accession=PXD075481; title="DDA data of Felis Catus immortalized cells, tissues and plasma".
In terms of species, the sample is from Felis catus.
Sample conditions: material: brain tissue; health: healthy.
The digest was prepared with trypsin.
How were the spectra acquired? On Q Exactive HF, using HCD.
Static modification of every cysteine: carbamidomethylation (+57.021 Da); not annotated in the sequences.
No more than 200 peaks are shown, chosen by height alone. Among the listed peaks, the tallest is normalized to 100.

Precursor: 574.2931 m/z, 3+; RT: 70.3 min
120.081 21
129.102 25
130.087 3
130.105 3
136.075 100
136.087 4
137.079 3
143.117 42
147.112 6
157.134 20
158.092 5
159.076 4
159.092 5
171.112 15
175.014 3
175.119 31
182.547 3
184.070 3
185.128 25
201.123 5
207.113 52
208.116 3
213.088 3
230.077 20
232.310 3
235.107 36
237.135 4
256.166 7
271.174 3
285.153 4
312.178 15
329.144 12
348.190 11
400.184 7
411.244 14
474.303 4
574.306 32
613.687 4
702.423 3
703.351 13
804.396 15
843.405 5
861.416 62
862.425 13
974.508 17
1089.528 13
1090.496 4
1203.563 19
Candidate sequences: {"YAIAVNDLGTEYVHR": "99%"}
Calculated monoisotopic mass: 1719.8580 Da
Mass error: -0.3 ppm
Share of listed intensity explained: 81%
Bond coverage: 11 of 14
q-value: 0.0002
Taxon: Felis catus
Neutral mass: 1719.857 Da
Residues whose order the peaks leave open: Y1-A2, A4-V5, E11-Y12
Explained peaks: immonium Y 136.075, y7 861.416, a2 207.113, int. AV-CO 143.117, b2 235.107, y1 175.119, int. AI 185.128, int. AI-CO 157.134, int. ND 230.077, y10 1203.563, y8 974.508, int. AV 171.112, y6 804.396, y2 312.178, y3 411.244, y7+i 862.425, y9 1089.528, y5 703.351, int. VND 329.144, b3 348.190, int. AVND 400.184, int. AIA 256.166, y7-H2O 843.405, y1-NH3 158.092, int. AVN 285.153, int. VH 237.135, int. GT 159.076, immonium Y+i 137.079, a2+i 208.116